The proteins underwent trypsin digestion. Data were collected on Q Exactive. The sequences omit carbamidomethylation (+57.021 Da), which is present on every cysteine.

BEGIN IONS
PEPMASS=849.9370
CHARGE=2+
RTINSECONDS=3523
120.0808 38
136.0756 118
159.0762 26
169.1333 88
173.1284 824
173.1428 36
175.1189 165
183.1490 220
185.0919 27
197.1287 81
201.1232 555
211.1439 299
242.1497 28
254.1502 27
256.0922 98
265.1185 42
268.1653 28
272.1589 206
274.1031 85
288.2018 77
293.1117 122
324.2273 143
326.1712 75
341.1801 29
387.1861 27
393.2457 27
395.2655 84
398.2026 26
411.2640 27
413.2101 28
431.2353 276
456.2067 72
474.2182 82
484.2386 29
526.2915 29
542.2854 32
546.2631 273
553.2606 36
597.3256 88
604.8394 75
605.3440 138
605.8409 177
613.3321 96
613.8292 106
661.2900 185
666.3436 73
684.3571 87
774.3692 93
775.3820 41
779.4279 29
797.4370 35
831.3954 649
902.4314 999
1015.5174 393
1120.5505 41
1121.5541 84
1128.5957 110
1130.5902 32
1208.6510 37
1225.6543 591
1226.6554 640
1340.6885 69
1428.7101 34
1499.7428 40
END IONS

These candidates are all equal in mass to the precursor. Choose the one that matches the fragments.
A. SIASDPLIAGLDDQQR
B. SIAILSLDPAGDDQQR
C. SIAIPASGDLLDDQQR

A: SIASDPLIAGLDDQQR.

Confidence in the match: 0.99
Matched peaks: [(175.12, "y1"), (431.24, "y3"), (546.26, "y4"), (661.29, "y5"), (774.37, "y6"), (831.40, "y7"), (902.43, "y8"), (1015.52, "y9"), (1128.60, "y10"), (1225.65, "y11"), (613.33, "y11^2"), (1340.69, "y12"), (201.12, "b2"), (272.16, "b3"), (474.22, "b5"), (684.36, "b7"), (797.44, "b8"), (254.15, "b3-H2O"), (341.18, "b4-H2O"), (456.21, "b5-H2O"), (553.26, "b6-H2O"), (666.34, "b7-H2O"), (779.43, "b8-H2O"), (173.13, "a2"), (159.08, "internal AS"), (183.15, "internal PL-CO"), (211.14, "internal PL"), (242.15, "internal IAG"), (256.09, "internal ASD-H2O"), (274.10, "internal ASD"), (324.23, "internal PLI"), (326.17, "internal DPL"), (387.19, "internal IASD"), (395.27, "internal PLIA"), (613.83, "y11^2 iso1"), (775.38, "y6 iso1"), (1226.66, "y11 iso1")]